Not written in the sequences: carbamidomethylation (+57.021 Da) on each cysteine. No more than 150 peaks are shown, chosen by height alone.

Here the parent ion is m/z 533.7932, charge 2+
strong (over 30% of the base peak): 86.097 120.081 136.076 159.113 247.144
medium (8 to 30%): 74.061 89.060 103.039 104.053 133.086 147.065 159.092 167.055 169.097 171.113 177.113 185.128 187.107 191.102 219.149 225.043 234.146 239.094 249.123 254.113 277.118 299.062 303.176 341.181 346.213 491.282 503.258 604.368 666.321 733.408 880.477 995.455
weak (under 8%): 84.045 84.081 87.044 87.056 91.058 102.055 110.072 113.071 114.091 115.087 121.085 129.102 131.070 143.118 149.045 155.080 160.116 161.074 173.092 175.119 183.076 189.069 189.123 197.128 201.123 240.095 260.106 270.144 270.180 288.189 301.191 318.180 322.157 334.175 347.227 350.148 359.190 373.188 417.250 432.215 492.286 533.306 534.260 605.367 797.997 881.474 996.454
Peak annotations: 234.146: y2 +SK | 347.227: y3 +I | 491.282: y5 +GS | 604.368: y6 +I | 733.408: y7 +E | 880.477: y8 +F | 187.107: b2 +SV | 334.175: b3 +F | 129.102: y1-18 | 169.097: b2-18 | 159.113: a2 | 84.045: imm(E-18) | 84.081: imm(K-17) | 86.097: imm(L/I) | 102.055: imm(E) | 120.081: imm(F) | 121.085: imm(F) 13C | 160.116: a2 13C | 492.286: y5 13C | 605.367: y6 13C | 881.474: y8 13C
Ranking:
* SVFEIGSISK [99%]
Modified residues: none; Calculated mass: 1065.5706 Da; Explained intensity: 38%; Backbone bonds with an ion: 6 of 9; Source protein: Beta-lactamase (CCNA_00611, A0A0H3C672); Position in protein: 83-92; Order not shown by the fragments: S1-V2, G6-S7, S9-K10

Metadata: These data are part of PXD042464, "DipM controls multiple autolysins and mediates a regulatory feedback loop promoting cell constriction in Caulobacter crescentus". The sample was sourced from Caulobacter vibrioides. Digestion enzyme: trypsin. Fragmentation by HCD; spectra measured on Q Exactive Plus.